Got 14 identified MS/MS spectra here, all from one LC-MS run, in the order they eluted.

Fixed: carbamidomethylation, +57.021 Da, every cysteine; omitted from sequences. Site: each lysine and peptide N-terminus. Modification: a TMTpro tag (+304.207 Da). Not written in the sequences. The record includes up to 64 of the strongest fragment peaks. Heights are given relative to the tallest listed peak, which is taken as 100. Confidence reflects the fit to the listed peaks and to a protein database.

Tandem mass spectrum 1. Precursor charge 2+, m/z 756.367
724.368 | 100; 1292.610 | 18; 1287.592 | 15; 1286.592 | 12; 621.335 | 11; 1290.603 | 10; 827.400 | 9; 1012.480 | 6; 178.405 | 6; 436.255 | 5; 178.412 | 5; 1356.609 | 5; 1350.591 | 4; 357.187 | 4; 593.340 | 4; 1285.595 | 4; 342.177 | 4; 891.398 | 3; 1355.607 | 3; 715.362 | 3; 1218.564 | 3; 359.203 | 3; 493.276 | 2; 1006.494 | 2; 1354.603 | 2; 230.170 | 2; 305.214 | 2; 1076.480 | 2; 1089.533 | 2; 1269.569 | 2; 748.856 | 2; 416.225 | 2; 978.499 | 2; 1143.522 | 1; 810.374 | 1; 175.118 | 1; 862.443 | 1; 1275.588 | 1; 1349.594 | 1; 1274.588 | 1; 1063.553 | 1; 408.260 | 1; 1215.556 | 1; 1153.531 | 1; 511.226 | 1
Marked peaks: 175.118: y(1), 359.203: y(3), 891.398: y(9), 1076.480: y(11), 436.255: b(1), 493.276: b(2), 621.335: b(3), 862.443: b(6), 1006.494: b(8), 1153.531: b(9), 342.177: y(3)-NH3, 827.400: y(9)-CH4SO, 1012.480: y(11)-CH4SO, 1089.533: b(9)-CH4SO, 408.260: a(1), 593.340: a(3), 978.499: a(8), 724.368: parent-CH4SO^2, 305.214: intact tag
Peptide matches: {"MGQPGSGSM[+15.9949]PSR": 0.90}

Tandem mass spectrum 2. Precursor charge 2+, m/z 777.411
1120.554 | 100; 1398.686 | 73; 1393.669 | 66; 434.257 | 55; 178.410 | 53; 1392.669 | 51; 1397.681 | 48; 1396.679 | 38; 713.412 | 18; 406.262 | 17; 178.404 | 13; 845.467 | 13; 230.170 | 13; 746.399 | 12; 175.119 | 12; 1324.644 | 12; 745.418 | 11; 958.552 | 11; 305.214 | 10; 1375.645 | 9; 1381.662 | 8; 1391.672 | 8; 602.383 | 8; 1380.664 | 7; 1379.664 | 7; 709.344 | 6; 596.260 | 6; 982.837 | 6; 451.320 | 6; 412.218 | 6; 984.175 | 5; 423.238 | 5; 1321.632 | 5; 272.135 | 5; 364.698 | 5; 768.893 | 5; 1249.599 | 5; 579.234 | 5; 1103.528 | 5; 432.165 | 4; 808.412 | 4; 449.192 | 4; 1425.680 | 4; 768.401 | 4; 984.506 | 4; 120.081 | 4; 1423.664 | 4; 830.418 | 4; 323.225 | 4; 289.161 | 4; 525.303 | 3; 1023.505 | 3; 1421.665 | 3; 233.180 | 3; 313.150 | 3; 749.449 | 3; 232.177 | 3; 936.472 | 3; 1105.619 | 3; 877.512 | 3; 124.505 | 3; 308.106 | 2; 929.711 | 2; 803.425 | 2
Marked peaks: 175.119: y(1), 289.161: y(2), 449.192: y(3), 596.260: y(4), 709.344: y(5), 808.412: y(6), 936.472: y(7), 1023.505: y(8), 1120.554: y(9), 434.257: b(1), 746.399: b(4), 845.467: b(5), 958.552: b(6), 1105.619: b(7), 272.135: y(2)-NH3, 432.165: y(3)-NH3, 579.234: y(4)-NH3, 1103.528: y(9)-NH3, 406.262: a(1), 768.401: parent-H2O^2, 768.893: parent-NH3^2, 313.150: int PSQ, 412.218: int PSQV, 525.303: int PSQVI, 120.081: imm F, 305.214: intact tag
Peptide matches: {"EPSQVIFCNR": 0.90}

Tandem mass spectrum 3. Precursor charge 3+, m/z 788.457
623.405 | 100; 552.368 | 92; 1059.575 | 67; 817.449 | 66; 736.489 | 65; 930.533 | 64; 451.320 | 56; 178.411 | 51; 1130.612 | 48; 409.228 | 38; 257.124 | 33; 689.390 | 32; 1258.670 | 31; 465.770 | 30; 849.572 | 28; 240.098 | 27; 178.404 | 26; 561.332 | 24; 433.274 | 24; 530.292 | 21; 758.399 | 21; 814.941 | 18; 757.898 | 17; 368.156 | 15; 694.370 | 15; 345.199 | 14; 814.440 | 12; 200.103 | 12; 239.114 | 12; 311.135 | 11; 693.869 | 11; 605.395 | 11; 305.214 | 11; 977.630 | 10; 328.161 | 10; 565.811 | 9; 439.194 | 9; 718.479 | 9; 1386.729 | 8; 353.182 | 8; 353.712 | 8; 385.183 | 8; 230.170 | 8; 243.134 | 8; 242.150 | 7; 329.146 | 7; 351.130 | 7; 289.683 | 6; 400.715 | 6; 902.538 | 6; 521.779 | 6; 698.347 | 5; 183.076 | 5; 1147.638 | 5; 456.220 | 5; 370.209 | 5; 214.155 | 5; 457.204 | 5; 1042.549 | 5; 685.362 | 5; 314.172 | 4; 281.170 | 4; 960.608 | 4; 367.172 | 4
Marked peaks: 451.320: y(1), 552.368: y(2), 623.405: y(3), 736.489: y(4), 849.572: y(5), 977.630: y(6), 433.274: b(1), 561.332: b(2), 689.390: b(3), 817.449: b(4), 930.533: b(5), 1059.575: b(6), 1130.612: b(7), 1258.670: b(8), 1386.729: b(9), 605.395: y(3)-H2O, 718.479: y(4)-H2O, 960.608: y(6)-NH3, 1042.549: b(6)-NH3, 902.538: a(5), 200.103: int AQ, 214.155: int QI-CO, 242.150: int QI, 243.134: int IE, 257.124: int QQ, 311.135: int EAQ-H2O, 314.172: int IEA, 328.161: int AQQ, 329.146: int EAQ, 370.209: int QQI, 385.183: int QQQ, 456.220: int AQQQ, 457.204: int EAQQ, 305.214: intact tag
Peptide matches: {"QQQQIEAQQQLLATK": 0.99}

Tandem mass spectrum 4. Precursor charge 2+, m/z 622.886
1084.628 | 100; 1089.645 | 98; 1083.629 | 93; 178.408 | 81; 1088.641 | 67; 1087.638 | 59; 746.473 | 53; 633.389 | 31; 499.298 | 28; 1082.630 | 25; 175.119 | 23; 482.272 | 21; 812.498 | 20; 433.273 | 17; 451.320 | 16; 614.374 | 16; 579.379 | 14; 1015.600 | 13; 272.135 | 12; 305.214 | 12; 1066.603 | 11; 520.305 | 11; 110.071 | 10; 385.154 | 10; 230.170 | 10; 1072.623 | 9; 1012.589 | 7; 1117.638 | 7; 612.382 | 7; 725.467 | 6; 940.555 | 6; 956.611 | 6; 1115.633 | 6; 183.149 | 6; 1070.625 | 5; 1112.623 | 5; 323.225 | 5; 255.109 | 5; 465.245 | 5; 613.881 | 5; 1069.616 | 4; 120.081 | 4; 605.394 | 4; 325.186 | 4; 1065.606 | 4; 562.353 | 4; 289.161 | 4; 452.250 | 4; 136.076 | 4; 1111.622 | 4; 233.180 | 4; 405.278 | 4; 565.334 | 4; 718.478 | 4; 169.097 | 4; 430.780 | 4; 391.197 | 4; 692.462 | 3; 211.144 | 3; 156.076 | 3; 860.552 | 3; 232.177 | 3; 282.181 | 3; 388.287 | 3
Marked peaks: 175.119: y(1), 289.161: y(2), 499.298: y(4), 612.382: y(5), 725.467: y(6), 812.498: y(7), 433.273: b(1), 520.305: b(2), 633.389: b(3), 746.473: b(4), 956.611: b(6), 272.135: y(2)-NH3, 482.272: y(4)-NH3, 405.278: a(1), 605.394: a(3), 718.478: a(4), 613.881: parent-H2O^2, 614.374: parent-NH3^2, 325.186: int PIN, 305.214: intact tag
Peptide matches: {"QSLLPINR": 0.99}

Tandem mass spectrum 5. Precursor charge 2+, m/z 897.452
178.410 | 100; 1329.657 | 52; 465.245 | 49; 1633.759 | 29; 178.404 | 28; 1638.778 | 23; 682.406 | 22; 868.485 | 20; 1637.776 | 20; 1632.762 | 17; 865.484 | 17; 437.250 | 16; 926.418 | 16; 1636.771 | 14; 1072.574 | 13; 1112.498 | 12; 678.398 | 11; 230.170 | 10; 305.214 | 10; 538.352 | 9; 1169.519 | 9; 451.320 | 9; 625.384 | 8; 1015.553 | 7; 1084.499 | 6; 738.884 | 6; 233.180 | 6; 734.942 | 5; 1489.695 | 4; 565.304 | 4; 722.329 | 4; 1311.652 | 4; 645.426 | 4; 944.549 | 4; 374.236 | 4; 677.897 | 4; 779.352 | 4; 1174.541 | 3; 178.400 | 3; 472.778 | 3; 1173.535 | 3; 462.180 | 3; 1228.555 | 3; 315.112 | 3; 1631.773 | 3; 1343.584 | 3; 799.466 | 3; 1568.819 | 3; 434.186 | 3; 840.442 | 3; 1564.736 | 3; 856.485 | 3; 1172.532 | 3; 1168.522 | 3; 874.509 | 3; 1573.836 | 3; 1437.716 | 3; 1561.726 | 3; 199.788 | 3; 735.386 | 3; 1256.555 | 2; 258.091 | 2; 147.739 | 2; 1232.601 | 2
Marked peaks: 451.320: y(1), 538.352: y(2), 625.384: y(3), 682.406: y(4), 868.485: y(5), 1015.553: y(6), 1072.574: y(7), 1232.601: y(8), 1329.657: y(9), 465.245: b(1), 722.329: b(3), 779.352: b(4), 926.418: b(5), 1112.498: b(6), 1169.519: b(7), 1256.555: b(8), 1343.584: b(9), 1311.652: y(9)-H2O, 437.250: a(1), 1084.499: a(6), 1228.555: a(8), 258.091: int PC, 315.112: int PCG, 462.180: int PCGF, 305.214: intact tag
Peptide matches: {"CPCGFWGSSK": 0.99}

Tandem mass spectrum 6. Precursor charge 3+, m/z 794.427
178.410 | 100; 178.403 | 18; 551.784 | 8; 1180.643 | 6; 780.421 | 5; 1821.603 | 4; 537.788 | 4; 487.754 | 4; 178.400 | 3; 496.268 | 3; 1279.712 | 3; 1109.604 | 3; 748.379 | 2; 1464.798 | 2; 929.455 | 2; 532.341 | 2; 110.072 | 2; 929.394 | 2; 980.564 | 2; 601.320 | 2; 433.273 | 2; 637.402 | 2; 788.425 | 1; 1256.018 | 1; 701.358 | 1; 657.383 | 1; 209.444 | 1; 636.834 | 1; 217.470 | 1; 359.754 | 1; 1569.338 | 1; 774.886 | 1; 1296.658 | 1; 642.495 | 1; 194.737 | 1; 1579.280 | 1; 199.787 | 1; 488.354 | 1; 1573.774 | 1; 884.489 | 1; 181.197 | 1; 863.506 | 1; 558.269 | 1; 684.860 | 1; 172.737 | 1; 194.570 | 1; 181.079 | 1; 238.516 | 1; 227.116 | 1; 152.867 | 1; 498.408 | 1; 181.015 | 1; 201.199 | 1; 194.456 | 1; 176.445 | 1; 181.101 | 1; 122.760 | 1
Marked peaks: 980.564: y(9), 1109.604: y(10), 1180.643: y(11), 1279.712: y(12), 1464.798: y(14), 780.421: b(5), 487.754: b(7)^2, 551.784: b(8)^2, 601.320: b(9)^2, 636.834: b(10)^2, 701.358: b(11)^2, 788.425: parent-H2O^3, 110.072: imm H
Peptide matches: {"GFGVDHGQVAEQSAGVLHLR": 0.90}

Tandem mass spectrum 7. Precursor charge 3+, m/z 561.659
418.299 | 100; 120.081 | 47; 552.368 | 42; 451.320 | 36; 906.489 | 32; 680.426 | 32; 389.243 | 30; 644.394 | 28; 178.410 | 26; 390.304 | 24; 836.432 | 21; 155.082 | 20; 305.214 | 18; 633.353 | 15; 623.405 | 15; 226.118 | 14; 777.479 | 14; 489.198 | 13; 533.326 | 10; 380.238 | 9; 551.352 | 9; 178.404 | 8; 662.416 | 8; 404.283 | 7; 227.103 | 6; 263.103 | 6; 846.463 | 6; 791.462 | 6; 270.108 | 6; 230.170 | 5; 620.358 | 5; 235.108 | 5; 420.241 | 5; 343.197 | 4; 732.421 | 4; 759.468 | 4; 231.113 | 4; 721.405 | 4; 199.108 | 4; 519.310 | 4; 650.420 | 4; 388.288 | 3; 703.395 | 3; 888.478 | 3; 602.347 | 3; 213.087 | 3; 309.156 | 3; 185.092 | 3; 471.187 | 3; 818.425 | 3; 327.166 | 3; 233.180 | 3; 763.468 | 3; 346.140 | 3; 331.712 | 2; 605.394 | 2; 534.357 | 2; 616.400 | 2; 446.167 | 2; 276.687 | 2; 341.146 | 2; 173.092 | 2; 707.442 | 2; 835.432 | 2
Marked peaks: 451.320: y(1), 552.368: y(2), 276.687: y(2)^2, 623.405: y(3), 680.426: y(4), 777.479: y(5), 389.243: y(5)^2, 418.299: b(1), 644.394: b(3), 791.462: b(4), 906.489: b(5), 534.357: y(2)-H2O, 605.394: y(3)-H2O, 662.416: y(4)-H2O, 331.712: y(4)-H2O^2, 759.468: y(5)-H2O, 380.238: y(5)-H2O^2, 888.478: b(5)-H2O, 390.304: a(1), 616.400: a(3), 763.468: a(4), 155.082: int PG, 173.092: int AT, 185.092: int DP-CO, 199.108: int PE-CO, 213.087: int DP, 226.118: int PGA, 227.103: int PE, 235.108: int FD-CO, 263.103: int FD, 270.108: int DPG, 327.166: int PGAT, 341.146: int DPGA, 489.198: int PEFD, 120.081: imm F, 305.214: intact tag
Peptide matches: {"IPEFDPGATK": 0.99}

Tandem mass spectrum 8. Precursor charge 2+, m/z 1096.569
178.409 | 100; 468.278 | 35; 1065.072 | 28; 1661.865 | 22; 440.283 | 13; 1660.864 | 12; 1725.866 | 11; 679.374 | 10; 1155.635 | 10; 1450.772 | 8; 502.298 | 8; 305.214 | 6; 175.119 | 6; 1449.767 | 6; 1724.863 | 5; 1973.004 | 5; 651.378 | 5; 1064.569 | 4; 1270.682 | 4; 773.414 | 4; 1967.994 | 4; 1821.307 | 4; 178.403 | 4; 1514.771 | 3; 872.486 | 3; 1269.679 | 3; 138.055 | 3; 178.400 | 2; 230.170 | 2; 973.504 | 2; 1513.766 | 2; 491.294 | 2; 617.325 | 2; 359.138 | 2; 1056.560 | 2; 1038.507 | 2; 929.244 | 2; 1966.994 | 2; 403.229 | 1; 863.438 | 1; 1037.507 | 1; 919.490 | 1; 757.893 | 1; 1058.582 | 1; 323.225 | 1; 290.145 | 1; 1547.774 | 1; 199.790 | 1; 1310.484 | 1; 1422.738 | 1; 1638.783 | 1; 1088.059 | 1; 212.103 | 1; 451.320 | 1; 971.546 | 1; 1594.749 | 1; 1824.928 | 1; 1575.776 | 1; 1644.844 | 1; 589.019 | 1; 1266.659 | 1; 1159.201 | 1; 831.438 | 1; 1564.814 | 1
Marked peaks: 175.119: y(1), 290.145: y(2), 403.229: y(3), 502.298: y(4), 617.325: y(5), 773.414: y(7), 872.486: y(8), 971.546: y(9), 1058.582: y(10), 1155.635: y(11), 1269.679: y(12), 1513.766: y(14), 1724.863: y(16), 468.278: b(1), 679.374: b(3), 1037.507: b(6), 1449.767: y(14)-CH4SO, 1660.864: y(16)-CH4SO, 973.504: b(6)-CH4SO, 440.283: a(1), 651.378: a(3), 1064.569: parent-CH4SO^2, 1088.059: parent-NH3^2, 359.138: int NPM[+15.9949], 305.214: intact tag, 1038.507: b(6) iso1, 1270.682: y(12) iso1, 1450.772: y(14)-CH4SO iso1, 1514.771: y(14) iso1, 1661.865: y(16)-CH4SO iso1
Peptide matches: {"YPNPM[+15.9949]NPSVVGVDVLDR": 0.99}

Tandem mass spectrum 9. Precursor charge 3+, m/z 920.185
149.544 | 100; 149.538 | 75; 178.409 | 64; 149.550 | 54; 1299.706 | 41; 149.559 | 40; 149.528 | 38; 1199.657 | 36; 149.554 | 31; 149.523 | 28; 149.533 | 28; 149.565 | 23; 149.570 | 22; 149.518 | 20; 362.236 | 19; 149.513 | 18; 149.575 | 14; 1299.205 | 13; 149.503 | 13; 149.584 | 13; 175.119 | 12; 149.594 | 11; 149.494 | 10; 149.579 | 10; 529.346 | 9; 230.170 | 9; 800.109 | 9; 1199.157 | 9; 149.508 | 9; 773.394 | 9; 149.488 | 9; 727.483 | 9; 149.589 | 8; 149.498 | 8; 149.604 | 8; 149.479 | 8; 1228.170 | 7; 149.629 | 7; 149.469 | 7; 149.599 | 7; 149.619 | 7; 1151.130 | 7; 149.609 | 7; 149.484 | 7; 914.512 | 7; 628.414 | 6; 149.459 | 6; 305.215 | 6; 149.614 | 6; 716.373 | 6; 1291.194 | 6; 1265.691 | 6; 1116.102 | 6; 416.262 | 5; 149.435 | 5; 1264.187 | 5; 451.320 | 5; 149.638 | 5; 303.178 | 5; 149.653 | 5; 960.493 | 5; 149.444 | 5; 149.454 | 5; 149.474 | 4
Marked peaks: 175.119: y(1), 303.178: y(2), 416.262: y(3), 529.346: y(4), 628.414: y(5), 727.483: y(6), 1199.157: y(18)^2, 362.236: b(1), 716.373: b(4), 773.394: b(5), 914.512: parent-NH3^3, 305.215: intact tag
Peptide matches: {"GPPCGPVNCNEKIVVLLQR": 0.90}

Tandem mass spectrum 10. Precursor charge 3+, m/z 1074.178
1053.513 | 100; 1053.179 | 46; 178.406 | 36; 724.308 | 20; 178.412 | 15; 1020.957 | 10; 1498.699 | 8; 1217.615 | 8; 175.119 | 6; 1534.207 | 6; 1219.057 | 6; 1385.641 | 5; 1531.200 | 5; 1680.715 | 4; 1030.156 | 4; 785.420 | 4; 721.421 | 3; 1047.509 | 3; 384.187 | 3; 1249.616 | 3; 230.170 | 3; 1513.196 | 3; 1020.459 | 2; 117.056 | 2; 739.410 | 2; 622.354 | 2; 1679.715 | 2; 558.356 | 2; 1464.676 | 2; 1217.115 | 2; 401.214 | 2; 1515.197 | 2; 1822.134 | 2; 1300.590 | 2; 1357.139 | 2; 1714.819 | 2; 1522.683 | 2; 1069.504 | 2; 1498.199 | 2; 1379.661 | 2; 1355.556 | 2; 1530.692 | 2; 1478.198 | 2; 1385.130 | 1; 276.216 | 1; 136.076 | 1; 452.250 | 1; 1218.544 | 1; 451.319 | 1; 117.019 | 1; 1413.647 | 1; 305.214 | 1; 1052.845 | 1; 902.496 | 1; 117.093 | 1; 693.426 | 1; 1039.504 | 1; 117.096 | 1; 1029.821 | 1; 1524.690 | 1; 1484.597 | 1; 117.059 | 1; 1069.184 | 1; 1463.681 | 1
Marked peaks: 175.119: y(1), 401.214: y(3), 724.308: y(5), 1679.715: y(13), 1020.459: y(16)^2, 1385.130: y(23)^2, 452.250: b(1), 622.354: b(3), 785.420: b(4), 384.187: y(3)-NH3, 558.356: b(3)-CH4SO, 721.421: b(4)-CH4SO, 1515.197: b(23)-NH3^2, 1052.845: parent-CH4SO^3, 136.076: imm Y, 305.214: intact tag, 1680.715: y(13) iso1
Peptide matches: {"M[+15.9949]GLYPGLEGFRPVEQCNLDYCPER": 0.90}

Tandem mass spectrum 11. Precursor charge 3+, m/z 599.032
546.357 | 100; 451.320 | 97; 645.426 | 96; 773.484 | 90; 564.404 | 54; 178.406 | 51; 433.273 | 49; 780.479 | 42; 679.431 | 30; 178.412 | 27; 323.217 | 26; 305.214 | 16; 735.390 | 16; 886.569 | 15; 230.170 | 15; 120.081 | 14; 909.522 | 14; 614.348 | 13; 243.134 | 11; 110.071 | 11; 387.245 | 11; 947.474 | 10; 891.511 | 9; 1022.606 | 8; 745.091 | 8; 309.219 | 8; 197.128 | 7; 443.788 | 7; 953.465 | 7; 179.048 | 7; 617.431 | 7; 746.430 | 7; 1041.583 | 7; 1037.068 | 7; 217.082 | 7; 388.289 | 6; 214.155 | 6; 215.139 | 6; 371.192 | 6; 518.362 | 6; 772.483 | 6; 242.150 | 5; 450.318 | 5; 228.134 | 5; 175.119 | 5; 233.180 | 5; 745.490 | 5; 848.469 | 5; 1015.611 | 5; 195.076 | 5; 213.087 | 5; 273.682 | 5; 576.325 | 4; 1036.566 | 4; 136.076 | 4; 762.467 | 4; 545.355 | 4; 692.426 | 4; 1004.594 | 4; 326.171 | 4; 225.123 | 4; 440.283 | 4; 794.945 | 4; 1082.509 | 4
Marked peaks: 451.320: y(1), 564.404: y(2), 679.431: y(3), 780.479: y(4), 909.522: y(5), 1022.606: y(6), 433.273: b(1), 546.357: b(2), 645.426: b(3), 773.484: b(4), 886.569: b(5), 1015.611: b(6), 762.467: y(4)-H2O, 891.511: y(5)-H2O, 1004.594: y(6)-H2O, 518.362: a(2), 617.431: a(3), 745.490: a(4), 214.155: int QL-CO, 215.139: int LE-CO, 217.082: int TD, 225.123: int LE-H2O, 228.134: int VQ, 242.150: int QL, 243.134: int LE, 371.192: int QLE, 305.214: intact tag
Peptide matches: {"QLVQLETDLK": 0.99}

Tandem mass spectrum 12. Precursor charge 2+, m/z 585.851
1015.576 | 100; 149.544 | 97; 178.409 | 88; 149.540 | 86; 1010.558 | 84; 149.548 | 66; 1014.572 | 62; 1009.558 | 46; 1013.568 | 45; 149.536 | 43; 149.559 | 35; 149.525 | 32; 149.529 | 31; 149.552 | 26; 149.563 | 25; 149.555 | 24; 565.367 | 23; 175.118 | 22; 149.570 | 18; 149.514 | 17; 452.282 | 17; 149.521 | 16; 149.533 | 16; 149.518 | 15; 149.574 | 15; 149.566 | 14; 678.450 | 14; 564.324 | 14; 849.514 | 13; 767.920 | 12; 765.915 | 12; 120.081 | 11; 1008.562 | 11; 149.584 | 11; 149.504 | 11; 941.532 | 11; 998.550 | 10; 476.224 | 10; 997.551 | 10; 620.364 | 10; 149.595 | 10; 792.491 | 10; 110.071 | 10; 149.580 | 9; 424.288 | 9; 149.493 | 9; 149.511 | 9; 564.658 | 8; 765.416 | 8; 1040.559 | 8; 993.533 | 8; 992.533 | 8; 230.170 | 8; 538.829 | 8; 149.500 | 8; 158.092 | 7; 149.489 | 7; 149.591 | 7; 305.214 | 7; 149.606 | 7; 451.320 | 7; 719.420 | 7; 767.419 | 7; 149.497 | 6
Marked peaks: 175.118: y(1), 719.420: y(6), 452.282: b(1), 565.367: b(2), 678.450: b(3), 792.491: b(4), 849.514: b(5), 158.092: y(1)-NH3, 476.224: y(4)-NH3, 424.288: a(1), 120.081: imm F, 305.214: intact tag
Peptide matches: {"FLLNGFR": 0.90}

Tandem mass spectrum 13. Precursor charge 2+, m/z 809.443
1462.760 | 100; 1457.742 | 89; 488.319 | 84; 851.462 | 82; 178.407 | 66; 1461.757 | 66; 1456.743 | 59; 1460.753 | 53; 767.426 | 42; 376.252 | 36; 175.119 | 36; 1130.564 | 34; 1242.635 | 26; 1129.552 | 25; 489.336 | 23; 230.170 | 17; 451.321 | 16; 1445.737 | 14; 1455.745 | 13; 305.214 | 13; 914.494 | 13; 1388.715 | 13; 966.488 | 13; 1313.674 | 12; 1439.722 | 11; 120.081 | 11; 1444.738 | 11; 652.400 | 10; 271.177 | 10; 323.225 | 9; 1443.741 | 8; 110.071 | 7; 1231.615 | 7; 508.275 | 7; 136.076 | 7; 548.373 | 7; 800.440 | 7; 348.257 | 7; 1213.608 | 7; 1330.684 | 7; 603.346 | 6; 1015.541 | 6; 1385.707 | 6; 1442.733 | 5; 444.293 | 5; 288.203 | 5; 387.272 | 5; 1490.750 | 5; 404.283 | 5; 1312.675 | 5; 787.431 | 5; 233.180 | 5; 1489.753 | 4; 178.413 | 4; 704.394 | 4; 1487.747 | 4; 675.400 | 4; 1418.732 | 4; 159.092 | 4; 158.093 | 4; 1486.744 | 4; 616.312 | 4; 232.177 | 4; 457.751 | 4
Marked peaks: 175.119: y(1), 288.203: y(2), 387.272: y(3), 488.319: y(4), 603.346: y(5), 704.394: y(6), 851.462: y(7), 966.488: y(8), 1129.552: y(9), 1242.635: y(10), 376.252: b(1), 489.336: b(2), 652.400: b(3), 767.426: b(4), 914.494: b(5), 1015.541: b(6), 1130.564: b(7), 1231.615: b(8), 1330.684: b(9), 158.093: y(1)-NH3, 271.177: y(2)-NH3, 1213.608: b(8)-H2O, 1312.675: b(9)-H2O, 348.257: a(1), 800.440: parent-H2O^2, 120.081: imm F, 136.076: imm Y, 305.214: intact tag
Peptide matches: {"AIYDFTDTVIR": 0.99}

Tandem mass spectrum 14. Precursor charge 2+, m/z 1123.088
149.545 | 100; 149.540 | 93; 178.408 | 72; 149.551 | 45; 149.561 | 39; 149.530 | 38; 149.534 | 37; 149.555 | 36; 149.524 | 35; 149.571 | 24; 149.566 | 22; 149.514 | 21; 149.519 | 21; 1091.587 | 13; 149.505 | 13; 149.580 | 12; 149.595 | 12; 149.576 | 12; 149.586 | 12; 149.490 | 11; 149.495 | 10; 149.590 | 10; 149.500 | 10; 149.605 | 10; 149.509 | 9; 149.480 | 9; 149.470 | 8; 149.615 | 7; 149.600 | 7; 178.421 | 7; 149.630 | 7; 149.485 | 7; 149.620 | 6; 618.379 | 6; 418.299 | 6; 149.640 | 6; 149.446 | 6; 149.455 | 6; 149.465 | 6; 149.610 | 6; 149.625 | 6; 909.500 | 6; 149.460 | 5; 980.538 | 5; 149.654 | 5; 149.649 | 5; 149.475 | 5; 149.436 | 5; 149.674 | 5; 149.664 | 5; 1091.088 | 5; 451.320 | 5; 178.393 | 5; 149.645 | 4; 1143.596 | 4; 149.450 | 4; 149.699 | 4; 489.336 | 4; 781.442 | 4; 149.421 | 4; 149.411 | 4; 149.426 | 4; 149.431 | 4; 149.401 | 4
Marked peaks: 451.320: y(1), 418.299: b(1), 489.336: b(2), 618.379: b(3), 781.442: b(4), 909.500: b(5), 980.538: b(6), 1143.596: b(7), 1091.088: parent-CH4SO^2
Peptide matches: {"LAEYQAYIDFEM[+15.9949]K": 0.90}

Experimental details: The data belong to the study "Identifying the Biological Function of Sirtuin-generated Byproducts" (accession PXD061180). Sample source (organism): Homo sapiens. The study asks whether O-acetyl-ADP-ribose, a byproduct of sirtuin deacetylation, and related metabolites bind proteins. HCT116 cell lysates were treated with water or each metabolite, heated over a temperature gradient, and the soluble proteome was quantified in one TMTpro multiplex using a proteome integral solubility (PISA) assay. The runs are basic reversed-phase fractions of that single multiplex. Conditions of this sample: strain: HCT116; material: cell lysate; extract: soluble fraction after 48-58 °C heat gradient; multiplexed treatments: water control, O-acetyl-ADP-ribose, ADP-ribose, nicotinamide, NAD, AMP (1 mM each). Digestion: trypsin. Spectra were recorded on Orbitrap Fusion Lumos using HCD fragmentation.